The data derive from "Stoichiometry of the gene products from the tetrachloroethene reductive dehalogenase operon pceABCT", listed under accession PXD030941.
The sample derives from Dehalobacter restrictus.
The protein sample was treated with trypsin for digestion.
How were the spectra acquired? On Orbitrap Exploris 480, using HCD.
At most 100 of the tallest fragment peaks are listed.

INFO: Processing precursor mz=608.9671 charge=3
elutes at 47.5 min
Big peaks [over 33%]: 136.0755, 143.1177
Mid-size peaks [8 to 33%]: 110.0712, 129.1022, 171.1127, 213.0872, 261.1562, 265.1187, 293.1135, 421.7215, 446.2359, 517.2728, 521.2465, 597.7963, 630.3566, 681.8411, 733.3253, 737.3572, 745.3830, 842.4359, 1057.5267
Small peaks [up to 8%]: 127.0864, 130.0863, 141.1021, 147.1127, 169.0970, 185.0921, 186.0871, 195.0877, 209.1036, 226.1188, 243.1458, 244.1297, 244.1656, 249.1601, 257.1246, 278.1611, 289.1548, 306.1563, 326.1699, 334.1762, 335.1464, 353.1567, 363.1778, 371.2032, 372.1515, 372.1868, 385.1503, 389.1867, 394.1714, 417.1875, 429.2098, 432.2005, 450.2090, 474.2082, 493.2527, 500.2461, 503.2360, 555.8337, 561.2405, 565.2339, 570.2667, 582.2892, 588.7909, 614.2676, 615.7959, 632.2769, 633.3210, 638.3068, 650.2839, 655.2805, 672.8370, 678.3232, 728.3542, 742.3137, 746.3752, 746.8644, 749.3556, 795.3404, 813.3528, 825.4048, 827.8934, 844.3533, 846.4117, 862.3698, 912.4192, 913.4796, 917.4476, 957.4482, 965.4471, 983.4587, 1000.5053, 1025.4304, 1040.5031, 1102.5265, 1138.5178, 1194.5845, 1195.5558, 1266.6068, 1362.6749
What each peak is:
147.1127,y1
261.1562,y2
446.2359,y4
517.2728,y5
630.3566,y6
745.3830,y7
842.4359,y8
421.7215,y8(2+)
913.4796,y9
1000.5053,y10
1057.5267,y11
1194.5845,y12
597.7963,y12(2+)
633.3210,y13(2+)
1362.6749,y14
681.8411,y14(2+)
827.8934,y16(2+)
171.1127,b2
334.1762,b3
912.4192,b9
983.4587,b10
129.1022,y1-H2O
130.0863,y1-NH3
243.1458,y2-H2O
244.1297,y2-NH3
371.2032,y3-H2O
372.1868,y3-NH3
429.2098,y4-NH3
500.2461,y5-NH3
728.3542,y7-NH3
1040.5031,y11-NH3
588.7909,y12-H2O(2+)
672.8370,y14-H2O(2+)
737.3572,y15-H2O(2+)
965.4471,b10-H2O
143.1177,a2
141.1021,internal PA-CO
169.0970,internal PA
185.0921,internal PD-CO
186.0871,internal GQ
195.0877,internal HG
209.1036,internal AH
213.0872,internal PD
257.1246,internal AGQ
265.1187,internal YE-CO
293.1135,internal YE
306.1563,internal PAH
326.1699,internal PDI
353.1567,internal AHGS
363.1778,internal PAHG
450.2090,internal PAHGS
521.2465,internal PAHGSA
582.2892,internal PDIAGQ
110.0712,H immonium
136.0755,Y immonium
Proposed sequence: GLYEPAHGSAPDIAGQNK
Posterior probability: 99%
Other possibilities: nothing close
PTMs: none | Elemental formula: C79H121N23O27 | Monoisotopic mass: 1823.8802 Da | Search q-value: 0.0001 | From protein: 3-isopropylmalate dehydrogenase (leuB, A0A857DKW9) | Location: 270-287 | Species: Dehalobacter restrictus